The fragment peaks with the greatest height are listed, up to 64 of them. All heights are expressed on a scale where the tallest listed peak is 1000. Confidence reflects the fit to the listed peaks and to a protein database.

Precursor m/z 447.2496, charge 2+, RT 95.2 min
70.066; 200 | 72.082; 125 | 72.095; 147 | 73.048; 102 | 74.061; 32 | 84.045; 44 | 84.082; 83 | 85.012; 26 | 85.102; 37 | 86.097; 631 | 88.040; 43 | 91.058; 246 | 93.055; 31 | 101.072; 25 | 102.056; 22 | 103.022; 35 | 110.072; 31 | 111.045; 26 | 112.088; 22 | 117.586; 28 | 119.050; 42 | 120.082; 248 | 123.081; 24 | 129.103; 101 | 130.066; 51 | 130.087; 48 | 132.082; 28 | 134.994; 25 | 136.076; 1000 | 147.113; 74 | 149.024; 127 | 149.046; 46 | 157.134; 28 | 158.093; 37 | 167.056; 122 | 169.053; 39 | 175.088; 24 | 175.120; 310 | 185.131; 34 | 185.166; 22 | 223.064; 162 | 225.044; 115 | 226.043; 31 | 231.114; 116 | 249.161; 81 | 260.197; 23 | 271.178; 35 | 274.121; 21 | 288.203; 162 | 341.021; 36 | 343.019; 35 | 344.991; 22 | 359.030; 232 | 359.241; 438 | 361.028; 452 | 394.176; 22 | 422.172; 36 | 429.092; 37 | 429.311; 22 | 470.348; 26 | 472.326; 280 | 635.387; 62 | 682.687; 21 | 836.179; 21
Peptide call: [Gln->pyro-Glu]-QFYLALR
ID confidence: confident
Chemical formula: C44H64N10O10; Calculated mass: 892.4807 Da; Mass error: +4.4 ppm; Share of listed intensity explained: 52%; Bonds covered: 5 of 6; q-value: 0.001; Residues whose order the peaks leave open: Q1-F2
Peak labels: a1 = 84.045; imm(L/I) = 86.097; imm(Q) = 101.072; imm(R-17) = 112.088; imm(F) = 120.082; imm(Y) = 136.076; int(LA-28) = 157.134; y1-17 = 158.093; y1 = 175.120; int(LA) = 185.131; a2 = 231.114; y2-17 = 271.178; y2 = 288.203; y3 = 359.241; a3 = 394.176; b3 = 422.172; y4 = 472.326; y5 = 635.387

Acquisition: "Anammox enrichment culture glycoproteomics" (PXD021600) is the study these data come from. Species in the dataset: Candidatus Kuenenia stuttgartensis and Candidatus Brocadia sapporoensis. Recorded for this sample: material: enrichment culture biomass. Protease: trypsin. Fragment spectra were generated by HCD and measured on Q Exactive.